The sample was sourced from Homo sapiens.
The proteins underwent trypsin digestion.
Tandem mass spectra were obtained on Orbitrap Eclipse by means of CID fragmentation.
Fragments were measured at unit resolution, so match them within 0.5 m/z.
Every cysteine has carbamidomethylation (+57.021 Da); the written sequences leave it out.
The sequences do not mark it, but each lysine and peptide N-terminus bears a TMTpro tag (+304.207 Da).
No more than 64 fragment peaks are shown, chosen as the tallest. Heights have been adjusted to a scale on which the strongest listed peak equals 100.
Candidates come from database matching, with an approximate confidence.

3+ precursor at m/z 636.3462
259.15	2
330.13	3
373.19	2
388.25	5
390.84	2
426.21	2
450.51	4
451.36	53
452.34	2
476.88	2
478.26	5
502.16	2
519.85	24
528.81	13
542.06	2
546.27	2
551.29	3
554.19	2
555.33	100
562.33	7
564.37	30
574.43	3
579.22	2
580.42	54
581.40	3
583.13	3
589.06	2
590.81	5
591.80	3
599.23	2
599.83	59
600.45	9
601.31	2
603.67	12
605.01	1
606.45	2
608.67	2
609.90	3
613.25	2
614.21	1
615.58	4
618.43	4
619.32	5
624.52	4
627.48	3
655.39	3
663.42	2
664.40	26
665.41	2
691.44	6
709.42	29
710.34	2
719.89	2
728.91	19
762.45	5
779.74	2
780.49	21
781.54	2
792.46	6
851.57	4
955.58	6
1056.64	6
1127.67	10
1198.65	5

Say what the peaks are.
y1 +K at 451.36 | y2 +E at 580.42 | y3 +E at 709.42 | y4 +A at 780.49 | y5 +A at 851.57 | y6(2+) +T at 476.88 | b4 at 663.42 | b5 +E at 792.46 | b6 +Y at 955.58 | b6(2+) at 478.26 | b7 +T at 1056.64 | b7(2+) at 528.81 | b8 +A at 1127.67 | b8(2+) at 564.37 | b9 +A at 1198.65 | b9(2+) at 599.83 | b11(2+) +EE at 728.91 | y3-H2O at 691.44 | y4-H2O at 762.45 | b7-H2O(2+) at 519.85 | b8-H2O(2+) at 555.33 | b9-H2O(2+) at 590.81 | b10-H2O(2+) at 655.39 | b11-H2O(2+) at 719.89 | b10(2+) or y9-H2O(2+) at 664.40 | y1 M+1 at 452.34 | y2 M+1 at 581.40 | y3 M+1 at 710.34 | y4 M+1 at 781.54

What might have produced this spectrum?
1. GSITEYTAAEEK (prob. 0.99)

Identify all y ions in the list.
y1, y2, y3, y4, y5 and y6.